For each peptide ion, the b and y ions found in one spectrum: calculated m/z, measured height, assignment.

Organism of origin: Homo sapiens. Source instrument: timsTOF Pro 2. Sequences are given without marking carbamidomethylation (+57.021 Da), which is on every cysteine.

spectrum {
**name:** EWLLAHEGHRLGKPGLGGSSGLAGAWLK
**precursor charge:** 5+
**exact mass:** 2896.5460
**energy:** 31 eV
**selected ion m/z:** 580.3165
316.129,43% = b2
429.213,47% = b3
517.313,37% = y4
574.335,37% = y5
613.334,68% = b5
615.312,53% = b10(2+)
645.372,100% = y6
764.413,53% = b13(2+)
815.477,43% = y8
841.450,38% = b15(2+)
902.509,15% = y9
936.457,30% = b8
989.541,36% = y10
1070.556,48% = b21(2+)
1074.587,28% = y22(2+)
1103.584,32% = y12
}

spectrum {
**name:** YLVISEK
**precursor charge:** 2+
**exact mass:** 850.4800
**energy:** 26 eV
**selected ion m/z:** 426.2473
276.155,63% = y2
363.187,63% = y3
376.223,65% = b3
476.271,43% = y4
688.424,100% = y6
}

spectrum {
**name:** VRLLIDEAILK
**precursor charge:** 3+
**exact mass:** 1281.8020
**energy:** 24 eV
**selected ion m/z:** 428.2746
369.261,67% = b3
482.345,77% = b4
595.429,43% = b5
688.388,42% = y6
710.456,28% = b6
801.472,100% = y7
}

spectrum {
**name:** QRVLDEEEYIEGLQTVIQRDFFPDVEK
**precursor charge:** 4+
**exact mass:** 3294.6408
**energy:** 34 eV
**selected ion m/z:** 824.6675
276.155,100% = y2
500.241,55% = b8(2+)
581.772,95% = b9(2+)
612.346,31% = b5
638.314,43% = b10(2+)
697.359,22% = y11(2+)
731.346,67% = b12(2+)
741.389,66% = b6
797.417,92% = y13(2+)
917.989,65% = y15(2+)
999.474,53% = b8
1011.021,92% = y17(2+)
1067.563,91% = y18(2+)
1162.537,68% = b9
}

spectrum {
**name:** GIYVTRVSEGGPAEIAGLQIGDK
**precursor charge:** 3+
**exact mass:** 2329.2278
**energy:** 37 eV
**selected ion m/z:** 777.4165
319.161,24% = y3
334.176,38% = b3
432.245,31% = y4
433.245,30% = b4
560.293,35% = b11(2+)
560.304,40% = y5
606.335,11% = y12(2+)
608.820,53% = b12(2+)
634.846,40% = y13(2+)
644.338,43% = b13(2+)
673.388,18% = y6
708.859,68% = b14(2+)
730.409,47% = y7
765.402,19% = b15(2+)
789.462,7% = b7
800.920,36% = b16(2+)
801.446,100% = y8
876.494,7% = b8
885.973,29% = b18(2+)
914.531,35% = y9
949.503,37% = y19(2+)
950.002,45% = b19(2+)
999.037,48% = y20(2+)
1005.536,18% = b9
1006.544,26% = b20(2+)
1043.573,20% = y10
1062.558,32% = b10
1080.568,26% = y21(2+)
1092.568,15% = b22(2+)
1114.610,26% = y11
1119.579,18% = b11
1211.663,15% = y12
1416.712,18% = b14
}

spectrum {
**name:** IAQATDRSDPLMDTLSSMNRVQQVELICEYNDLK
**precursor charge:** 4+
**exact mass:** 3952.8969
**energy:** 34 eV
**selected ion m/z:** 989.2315
479.733,30% = b9(2+)
489.267,43% = y4
527.747,100% = y8(2+)
584.289,88% = y9(2+)
650.322,90% = b12(2+)
652.330,64% = y5
758.359,45% = b14(2+)
781.373,49% = y6
814.901,68% = b15(2+)
826.403,62% = y13(2+)
875.938,20% = y14(2+)
941.403,100% = y7
967.453,78% = b18(2+)
1011.010,67% = y16(2+)
1054.487,61% = y8
1076.530,43% = y17(2+)
1120.046,99% = y18(2+)
1152.060,55% = b21(2+)
1163.562,58% = y19(2+)
1167.571,16% = y9
1168.596,55% = b11
1216.089,72% = b22(2+)
1220.104,62% = y20(2+)
1270.628,51% = y21(2+)
1296.614,33% = y10
1328.141,44% = y22(2+)
1329.652,66% = b24(2+)
1394.174,49% = b25(2+)
1395.682,28% = y11
1450.716,38% = b26(2+)
1507.258,23% = b27(2+)
1677.810,13% = y28(2+)
}

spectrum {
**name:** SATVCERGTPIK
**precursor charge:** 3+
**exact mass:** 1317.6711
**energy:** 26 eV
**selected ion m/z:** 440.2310
260.197,33% = y2
359.193,64% = b4
480.750,74% = y8(2+)
530.284,82% = y9(2+)
580.808,100% = y10(2+)
616.327,64% = y11(2+)
671.420,40% = y6
804.367,31% = b7
960.493,25% = y8
}

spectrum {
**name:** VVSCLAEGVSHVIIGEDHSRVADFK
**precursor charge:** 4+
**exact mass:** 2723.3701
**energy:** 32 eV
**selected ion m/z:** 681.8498
286.176,87% = b3
294.181,60% = y2
446.207,45% = b4
480.257,100% = y8(2+)
559.291,59% = b5
630.328,52% = b6
676.356,93% = b13(2+)
743.886,42% = y13(2+)
759.371,33% = b7
793.420,42% = y14(2+)
816.392,30% = b8
822.447,81% = y7
861.950,7% = y15(2+)
905.466,78% = y16(2+)
955.000,65% = y17(2+)
959.506,25% = y8
983.511,61% = y18(2+)
1002.492,19% = b10
1048.032,60% = y19(2+)
1083.551,85% = y20(2+)
1140.093,91% = y21(2+)
1260.597,13% = y11
}

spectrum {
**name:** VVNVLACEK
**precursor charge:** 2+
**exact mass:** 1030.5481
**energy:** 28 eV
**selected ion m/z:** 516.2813
276.155,65% = y2
313.187,35% = b3
412.255,55% = b4
436.186,35% = y3
507.223,20% = y4
620.307,50% = y5
719.376,55% = y6
833.419,100% = y7
932.487,43% = y8
}

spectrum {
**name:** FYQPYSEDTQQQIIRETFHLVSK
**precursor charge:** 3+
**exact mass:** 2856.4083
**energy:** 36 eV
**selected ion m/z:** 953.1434
311.139,44% = b2
439.198,63% = b3
786.346,43% = b6
915.388,33% = b7
972.021,58% = y16(2+)
1036.542,42% = y17(2+)
1080.058,20% = y18(2+)
1210.116,100% = y20(2+)
1263.108,44% = b20(2+)
}

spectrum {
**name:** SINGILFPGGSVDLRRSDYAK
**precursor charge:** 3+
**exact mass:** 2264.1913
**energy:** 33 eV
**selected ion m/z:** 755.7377
315.166,19% = b3
370.190,3% = y6(2+)
372.188,41% = b4
381.213,15% = y3
485.272,22% = b5
598.356,16% = b6
745.424,45% = b7
760.894,45% = y14(2+)
834.429,41% = y15(2+)
842.477,36% = b8
885.487,15% = b17(2+)
890.971,100% = y16(2+)
947.513,10% = y17(2+)
976.023,62% = y18(2+)
1033.045,55% = y19(2+)
}

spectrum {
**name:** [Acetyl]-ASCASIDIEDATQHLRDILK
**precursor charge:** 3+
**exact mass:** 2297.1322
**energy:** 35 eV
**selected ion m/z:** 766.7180
260.197,6% = y2
361.118,18% = b3
373.281,9% = y3
432.155,20% = b4
488.308,7% = y4
511.809,4% = y8(2+)
519.187,13% = b5
562.333,8% = y9(2+)
597.851,15% = y10(2+)
632.271,7% = b6
644.409,5% = y5
655.365,11% = y11(2+)
719.886,24% = y12(2+)
757.493,4% = y6
771.330,4% = b14(2+)
776.428,14% = y13(2+)
833.942,53% = y14(2+)
860.382,3% = b8
890.484,26% = y15(2+)
894.552,5% = y7
934.000,81% = y16(2+)
963.437,4% = b17(2+)
969.518,100% = y17(2+)
1019.979,6% = b18(2+)
1022.611,3% = y8
1049.533,27% = y18(2+)
1076.521,5% = b19(2+)
1093.050,19% = y19(2+)
1123.658,9% = y9
1194.695,8% = y10
1309.722,7% = y11
1438.765,4% = y12
1551.849,4% = y13
1666.876,5% = y14
}